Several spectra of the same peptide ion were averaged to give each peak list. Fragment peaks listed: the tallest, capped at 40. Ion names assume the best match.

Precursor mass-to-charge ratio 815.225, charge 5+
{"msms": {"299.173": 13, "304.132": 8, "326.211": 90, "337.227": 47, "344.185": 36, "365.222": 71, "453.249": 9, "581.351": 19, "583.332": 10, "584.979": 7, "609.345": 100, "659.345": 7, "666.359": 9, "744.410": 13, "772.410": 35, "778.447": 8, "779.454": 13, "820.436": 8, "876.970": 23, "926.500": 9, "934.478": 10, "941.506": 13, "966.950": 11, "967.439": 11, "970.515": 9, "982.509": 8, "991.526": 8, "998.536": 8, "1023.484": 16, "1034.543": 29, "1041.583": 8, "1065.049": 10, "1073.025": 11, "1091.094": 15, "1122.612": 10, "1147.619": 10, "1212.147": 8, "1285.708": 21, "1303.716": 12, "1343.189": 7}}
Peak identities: y15^2 = 820.436, y16^2 +L = 876.970, y16^3 = 584.979, y17^2 +E = 941.506, y18^2 +W = 1034.543, y19^2 +L = 1091.094, y20^2 +L = 1147.619, y21^2 +E = 1212.147, y22^2 +F = 1285.708, y23^2 +D = 1343.189, b10-NH3 = 998.536
Top candidate: VVSLAN[+0.9840]TEISLSTADFELLWELATHAGQIMDRDALLK [strong, 90%]
Formula: C181H291N45O59S; Bond coverage: 9 of 36; Residues the ladder does not order: V1-A14, A23-K37

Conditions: The sample comes from Escherichia coli. The experiment used HCD for fragmentation.